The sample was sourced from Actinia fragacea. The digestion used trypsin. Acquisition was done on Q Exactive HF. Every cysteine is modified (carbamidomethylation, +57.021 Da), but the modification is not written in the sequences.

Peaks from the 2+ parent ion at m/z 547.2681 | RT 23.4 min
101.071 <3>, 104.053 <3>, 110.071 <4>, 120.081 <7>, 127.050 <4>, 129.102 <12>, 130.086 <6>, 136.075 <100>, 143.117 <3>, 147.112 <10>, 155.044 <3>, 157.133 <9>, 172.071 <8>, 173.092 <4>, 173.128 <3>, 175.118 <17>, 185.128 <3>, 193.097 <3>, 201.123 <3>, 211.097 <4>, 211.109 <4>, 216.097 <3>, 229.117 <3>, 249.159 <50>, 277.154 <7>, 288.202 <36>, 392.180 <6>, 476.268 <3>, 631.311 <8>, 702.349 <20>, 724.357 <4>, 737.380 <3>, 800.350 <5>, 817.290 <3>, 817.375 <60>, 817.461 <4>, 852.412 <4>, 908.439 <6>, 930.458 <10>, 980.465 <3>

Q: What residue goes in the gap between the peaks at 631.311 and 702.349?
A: The gap equals 71.038 and corresponds to alanine (A), which has a residue mass of 71.037.

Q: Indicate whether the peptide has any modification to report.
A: No modification to report.

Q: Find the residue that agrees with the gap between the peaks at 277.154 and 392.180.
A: Delta = 115.026; match: aspartate (D) (residue mass 115.027).

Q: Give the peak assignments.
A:
| m/z | ion |
|---|---|
| 136.075 | imm Y |
| 817.375 | y7 |
| 249.159 | a2 |
| 288.202 | y2 |
| 702.349 | y6 |
| 175.118 | y1 |
| 930.458 | y8 |
| 631.311 | y5 |
| 277.154 | b2 |
| 392.180 | b3 |
| 800.350 | y7-17 |
| 201.123 | LD-28 internal |
| 229.117 | LD internal |

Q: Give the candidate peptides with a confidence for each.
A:
1. YLDANNDIR [99%]

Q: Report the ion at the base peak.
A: m/z 136.075 = imm Y; the immonium ion of tyrosine.

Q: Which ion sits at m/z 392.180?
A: What appears at m/z 392.180 is b3, namely the first 3 residues (YLD), charge 1+.

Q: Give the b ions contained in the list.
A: b2 and b3.

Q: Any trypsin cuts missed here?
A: No.